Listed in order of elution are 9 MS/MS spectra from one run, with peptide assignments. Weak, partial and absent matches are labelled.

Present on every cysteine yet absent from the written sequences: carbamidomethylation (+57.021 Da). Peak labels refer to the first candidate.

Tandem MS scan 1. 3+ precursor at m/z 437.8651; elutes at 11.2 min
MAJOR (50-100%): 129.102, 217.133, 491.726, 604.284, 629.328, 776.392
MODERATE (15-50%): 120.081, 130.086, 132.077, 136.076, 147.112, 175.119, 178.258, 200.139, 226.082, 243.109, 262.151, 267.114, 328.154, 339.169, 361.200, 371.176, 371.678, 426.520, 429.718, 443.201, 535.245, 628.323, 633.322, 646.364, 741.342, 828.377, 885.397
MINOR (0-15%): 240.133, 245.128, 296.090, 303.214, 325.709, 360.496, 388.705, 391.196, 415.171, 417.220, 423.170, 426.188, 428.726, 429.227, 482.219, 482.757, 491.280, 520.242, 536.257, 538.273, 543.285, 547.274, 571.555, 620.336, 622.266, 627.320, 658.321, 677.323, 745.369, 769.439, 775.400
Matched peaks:
y1	175.119
b2-NH3	226.082
b2	243.109
y9(3+)	328.154
y2	361.200
y6(2+)	371.176
y8(2+)	443.201
y9(2+)	491.726
y10(2+)	535.245
y5	604.284
y6	741.342
y7	828.377
y8	885.397
Interpretation: NQSPGSHGGEWR - very strong
Calculated monoisotopic mass: 1310.5752 Da; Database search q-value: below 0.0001

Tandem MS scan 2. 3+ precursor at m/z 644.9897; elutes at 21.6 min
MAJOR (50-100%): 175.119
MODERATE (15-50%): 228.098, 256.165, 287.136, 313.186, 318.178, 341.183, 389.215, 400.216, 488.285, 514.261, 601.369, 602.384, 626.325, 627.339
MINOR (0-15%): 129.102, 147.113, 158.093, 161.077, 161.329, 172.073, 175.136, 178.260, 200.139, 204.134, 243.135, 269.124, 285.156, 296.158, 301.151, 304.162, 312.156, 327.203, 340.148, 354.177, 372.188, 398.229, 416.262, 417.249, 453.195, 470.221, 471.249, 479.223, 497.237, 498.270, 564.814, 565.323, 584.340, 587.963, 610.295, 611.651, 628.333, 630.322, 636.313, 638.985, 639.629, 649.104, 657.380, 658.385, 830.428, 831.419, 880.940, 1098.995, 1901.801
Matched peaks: none
Interpretation: not identified

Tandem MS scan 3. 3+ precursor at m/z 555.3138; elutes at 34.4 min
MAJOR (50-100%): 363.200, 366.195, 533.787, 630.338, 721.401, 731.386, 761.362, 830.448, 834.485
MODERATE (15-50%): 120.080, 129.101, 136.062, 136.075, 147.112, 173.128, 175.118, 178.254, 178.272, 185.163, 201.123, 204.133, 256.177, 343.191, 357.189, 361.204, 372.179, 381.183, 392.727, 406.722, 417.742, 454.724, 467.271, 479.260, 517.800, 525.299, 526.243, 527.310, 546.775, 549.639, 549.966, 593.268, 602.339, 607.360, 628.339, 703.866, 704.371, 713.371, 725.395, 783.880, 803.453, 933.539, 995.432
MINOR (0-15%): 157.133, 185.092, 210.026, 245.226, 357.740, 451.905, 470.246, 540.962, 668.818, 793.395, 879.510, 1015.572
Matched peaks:
b2-NH3(2+)	120.080
y1-H2O	129.101
imm Y	136.075
y1	147.112
internal-TV-CO	173.128
internal-TV	201.123
y2	204.133
b2	256.177
b7-H2O(2+)	357.189
y6(2+)	361.204
b7(2+)	366.195
b8-H2O(2+)	406.722
y7(2+)	417.742
b5	467.271
y4	479.260
y9(2+)	517.800
precursor-NH3(3+)	549.639
a6	602.339
y5	607.360
b6	630.338
y6-NH3	704.371
b7-H2O	713.371
y6	721.401
b7	731.386
b8	830.448
y7	834.485
y8	933.539
Interpretation: RVPGGYTVINKFQGK - very strong
Calculated monoisotopic mass: 1662.9206 Da; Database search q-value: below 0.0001

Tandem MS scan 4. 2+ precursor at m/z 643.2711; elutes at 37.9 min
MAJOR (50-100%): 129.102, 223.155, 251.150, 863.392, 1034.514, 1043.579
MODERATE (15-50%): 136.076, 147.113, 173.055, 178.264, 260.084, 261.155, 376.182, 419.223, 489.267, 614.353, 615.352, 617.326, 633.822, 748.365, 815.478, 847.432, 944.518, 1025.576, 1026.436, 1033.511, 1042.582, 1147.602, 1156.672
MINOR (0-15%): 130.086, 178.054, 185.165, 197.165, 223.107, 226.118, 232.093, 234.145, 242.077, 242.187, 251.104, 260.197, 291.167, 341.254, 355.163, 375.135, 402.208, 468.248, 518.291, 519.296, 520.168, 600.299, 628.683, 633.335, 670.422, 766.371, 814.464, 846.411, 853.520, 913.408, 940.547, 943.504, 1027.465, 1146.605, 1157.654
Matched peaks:
y1-H2O	129.102
y1-NH3	130.086
imm Y	136.076
y1	147.113
b2	173.055
a3	232.093
b3-H2O	242.077
y2	261.155
internal-DMQ	375.135
y3	376.182
y4	489.267
b5-H2O	520.168
y5-NH3	600.299
y5	617.326
y6	748.365
y7	863.392
Interpretation: DGSYDMQIDNK - very strong
Calculated monoisotopic mass: 1284.5292 Da; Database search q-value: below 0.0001
Probably co-isolated: KLVESLPQEIK/2 at m/z 642.38, with b2 242.187, y2 260.197, b3 341.254, y5 614.353, y7 814.464, y8 943.504, y9 1042.582

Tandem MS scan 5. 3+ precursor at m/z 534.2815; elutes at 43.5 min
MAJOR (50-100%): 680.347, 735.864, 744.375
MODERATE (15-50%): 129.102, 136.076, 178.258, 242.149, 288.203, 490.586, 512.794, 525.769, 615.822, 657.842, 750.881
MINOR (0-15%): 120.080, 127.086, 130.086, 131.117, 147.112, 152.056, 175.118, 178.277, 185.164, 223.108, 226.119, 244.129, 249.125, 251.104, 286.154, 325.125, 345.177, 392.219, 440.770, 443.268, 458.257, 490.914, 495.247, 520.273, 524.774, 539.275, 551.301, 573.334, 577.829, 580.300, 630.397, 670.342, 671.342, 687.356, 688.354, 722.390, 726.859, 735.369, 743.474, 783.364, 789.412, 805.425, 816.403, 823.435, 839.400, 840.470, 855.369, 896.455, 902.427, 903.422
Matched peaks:
y1	175.118
b2	242.149
y2	288.203
y7(2+)	443.268
y9(2+)	551.301
y10(2+)	615.822
y11-H2O(2+)	671.342
y11(2+)	680.347
y12-H2O(2+)	735.369
y12-NH3(2+)	735.864
y12(2+)	744.375
b7-NH3	855.369
Interpretation: IQEETDRLAQELR - strong
Calculated monoisotopic mass: 1599.8216 Da; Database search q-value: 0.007

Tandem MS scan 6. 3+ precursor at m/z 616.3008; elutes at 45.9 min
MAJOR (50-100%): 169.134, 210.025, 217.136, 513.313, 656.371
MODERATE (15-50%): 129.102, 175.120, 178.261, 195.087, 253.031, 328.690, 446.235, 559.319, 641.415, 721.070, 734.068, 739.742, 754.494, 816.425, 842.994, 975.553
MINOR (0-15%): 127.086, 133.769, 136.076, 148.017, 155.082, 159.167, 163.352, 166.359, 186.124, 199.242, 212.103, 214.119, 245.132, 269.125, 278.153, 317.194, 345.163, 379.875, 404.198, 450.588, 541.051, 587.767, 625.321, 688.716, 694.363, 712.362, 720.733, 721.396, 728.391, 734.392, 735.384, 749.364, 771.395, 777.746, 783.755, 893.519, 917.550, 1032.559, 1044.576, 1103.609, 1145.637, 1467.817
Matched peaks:
y1	175.120
y3	317.194
y6(2+)	328.690
y4	446.235
y5	559.319
y6	656.371
b7-H2O	712.362
y7	771.395
Interpretation: ENGTKLSMTNDPLEAAR - strong
Calculated monoisotopic mass: 1845.8891 Da; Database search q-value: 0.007

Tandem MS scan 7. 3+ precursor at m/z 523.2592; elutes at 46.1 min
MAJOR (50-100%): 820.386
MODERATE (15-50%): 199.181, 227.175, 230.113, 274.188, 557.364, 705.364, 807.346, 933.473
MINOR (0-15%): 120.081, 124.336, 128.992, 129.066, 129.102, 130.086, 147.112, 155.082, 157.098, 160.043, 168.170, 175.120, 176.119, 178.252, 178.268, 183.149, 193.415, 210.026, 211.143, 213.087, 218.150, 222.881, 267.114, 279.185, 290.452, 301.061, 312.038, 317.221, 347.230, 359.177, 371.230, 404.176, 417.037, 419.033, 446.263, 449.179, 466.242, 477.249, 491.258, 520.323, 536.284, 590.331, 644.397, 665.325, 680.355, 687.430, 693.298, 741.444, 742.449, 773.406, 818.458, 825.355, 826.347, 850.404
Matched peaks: none
Interpretation: unassigned

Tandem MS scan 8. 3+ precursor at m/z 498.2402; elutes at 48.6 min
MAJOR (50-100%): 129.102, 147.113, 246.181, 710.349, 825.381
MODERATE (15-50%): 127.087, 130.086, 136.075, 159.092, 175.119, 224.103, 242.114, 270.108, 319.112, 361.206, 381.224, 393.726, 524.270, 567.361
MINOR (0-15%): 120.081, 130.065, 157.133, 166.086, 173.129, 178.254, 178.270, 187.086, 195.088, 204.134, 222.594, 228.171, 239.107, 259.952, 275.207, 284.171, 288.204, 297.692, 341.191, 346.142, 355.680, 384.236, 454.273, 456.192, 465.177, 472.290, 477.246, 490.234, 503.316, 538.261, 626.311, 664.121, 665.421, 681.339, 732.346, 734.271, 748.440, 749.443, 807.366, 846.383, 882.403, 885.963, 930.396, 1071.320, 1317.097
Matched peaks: none
Interpretation: not identified

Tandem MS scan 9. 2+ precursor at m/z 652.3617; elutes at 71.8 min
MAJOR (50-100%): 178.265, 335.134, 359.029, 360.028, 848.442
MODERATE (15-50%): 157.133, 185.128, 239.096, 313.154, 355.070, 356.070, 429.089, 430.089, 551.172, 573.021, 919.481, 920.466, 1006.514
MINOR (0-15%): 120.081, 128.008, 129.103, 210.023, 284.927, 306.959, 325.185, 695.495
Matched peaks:
a2	157.133
b2	185.128
y6	848.442
y7	919.481
y8	1006.514
Interpretation: ALLSAPWYLNR - strong
Calculated monoisotopic mass: 1302.7085 Da; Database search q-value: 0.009

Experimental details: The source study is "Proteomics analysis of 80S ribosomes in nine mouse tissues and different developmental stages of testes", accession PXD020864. The sample material stems from Mus musculus. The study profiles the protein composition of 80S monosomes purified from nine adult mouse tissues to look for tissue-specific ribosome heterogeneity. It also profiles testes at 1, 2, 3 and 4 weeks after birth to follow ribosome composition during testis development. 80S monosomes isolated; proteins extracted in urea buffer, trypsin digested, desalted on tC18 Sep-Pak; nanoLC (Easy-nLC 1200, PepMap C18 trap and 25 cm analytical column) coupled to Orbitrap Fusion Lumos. Sample details: material: liver; time: adult; extract: 80S ribosome (monosome) proteins. The peptides come from proteins digested with trypsin. Instrument and fragmentation method: Orbitrap Fusion Lumos, HCD.